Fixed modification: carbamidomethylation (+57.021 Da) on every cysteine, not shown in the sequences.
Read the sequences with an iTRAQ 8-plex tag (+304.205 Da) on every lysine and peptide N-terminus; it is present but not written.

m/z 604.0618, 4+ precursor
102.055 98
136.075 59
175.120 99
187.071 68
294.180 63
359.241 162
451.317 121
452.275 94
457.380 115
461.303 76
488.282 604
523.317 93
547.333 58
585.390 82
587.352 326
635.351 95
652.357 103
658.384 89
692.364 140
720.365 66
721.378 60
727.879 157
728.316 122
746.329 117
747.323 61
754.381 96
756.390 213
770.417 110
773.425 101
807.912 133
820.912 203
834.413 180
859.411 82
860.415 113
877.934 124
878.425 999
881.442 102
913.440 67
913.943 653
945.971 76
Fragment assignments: 175.120 -> y1 +R, 359.241 -> y3 +IA, 488.282 -> y4 +E, 587.352 -> y5 +V, 294.180 -> y5++, 658.384 -> y6 +A, 773.425 -> y7 +D, 807.912 -> y15++, 881.442 -> y16++ +F, 945.971 -> y17++ +E, 452.275 -> b1 +F, 523.317 -> b2 +A, 652.357 -> b3 +E, 692.364 -> b9++, 727.879 -> b10++ +A, 756.390 -> b11++ +G, 820.912 -> b12++ +E, 878.425 -> b13++ +D, 913.943 -> b14++ +A, 187.071 -> int(AD), 102.055 -> immonium E
Likeliest peptide: FAEFADRIEAGEDAVEIAR (secure)
Modified residues: only the fixed ones
Intensity explained: 72%
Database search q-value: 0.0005
Organism: Phaeodactylum tricornutum
Observed mass: 2412.218 Da
Order not shown by the fragments: A5-E9, I17-A18

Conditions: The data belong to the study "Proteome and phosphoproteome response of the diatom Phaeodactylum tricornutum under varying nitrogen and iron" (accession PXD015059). Taxon: Phaeodactylum tricornutum. The sample: material: cells. Proteolytic enzyme: trypsin. Instrument: LTQ Orbitrap Velos.